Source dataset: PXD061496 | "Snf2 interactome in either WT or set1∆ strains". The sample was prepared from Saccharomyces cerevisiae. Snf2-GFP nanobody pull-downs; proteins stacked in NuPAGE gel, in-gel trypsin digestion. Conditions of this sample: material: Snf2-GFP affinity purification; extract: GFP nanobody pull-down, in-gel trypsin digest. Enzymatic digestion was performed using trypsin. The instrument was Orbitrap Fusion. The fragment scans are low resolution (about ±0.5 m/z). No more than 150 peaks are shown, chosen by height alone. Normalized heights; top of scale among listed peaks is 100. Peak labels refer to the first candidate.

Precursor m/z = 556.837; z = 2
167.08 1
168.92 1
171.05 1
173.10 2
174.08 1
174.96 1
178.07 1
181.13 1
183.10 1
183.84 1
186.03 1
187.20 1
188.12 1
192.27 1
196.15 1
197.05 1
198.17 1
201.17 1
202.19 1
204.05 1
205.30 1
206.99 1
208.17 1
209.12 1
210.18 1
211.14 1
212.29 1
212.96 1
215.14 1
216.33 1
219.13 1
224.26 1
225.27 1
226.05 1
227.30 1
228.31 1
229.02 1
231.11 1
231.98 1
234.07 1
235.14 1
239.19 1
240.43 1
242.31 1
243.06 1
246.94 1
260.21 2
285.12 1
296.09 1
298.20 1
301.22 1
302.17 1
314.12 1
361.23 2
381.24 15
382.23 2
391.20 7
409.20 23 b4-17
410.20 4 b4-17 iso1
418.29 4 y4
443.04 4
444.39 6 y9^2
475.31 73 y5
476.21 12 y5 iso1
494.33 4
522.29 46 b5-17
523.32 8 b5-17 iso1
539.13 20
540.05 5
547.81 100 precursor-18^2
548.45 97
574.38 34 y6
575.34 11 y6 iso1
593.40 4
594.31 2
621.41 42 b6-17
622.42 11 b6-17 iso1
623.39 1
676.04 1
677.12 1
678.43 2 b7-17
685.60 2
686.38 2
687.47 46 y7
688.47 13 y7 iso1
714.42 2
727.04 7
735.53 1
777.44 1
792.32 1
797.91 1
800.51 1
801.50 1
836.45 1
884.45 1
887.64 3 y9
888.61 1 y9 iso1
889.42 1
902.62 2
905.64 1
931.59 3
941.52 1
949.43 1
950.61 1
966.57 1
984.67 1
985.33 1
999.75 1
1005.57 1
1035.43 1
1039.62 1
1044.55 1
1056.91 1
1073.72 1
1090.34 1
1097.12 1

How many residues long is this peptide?
The peptide has 11 residues.

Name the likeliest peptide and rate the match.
{"QPSILVGGTLK": 0.99}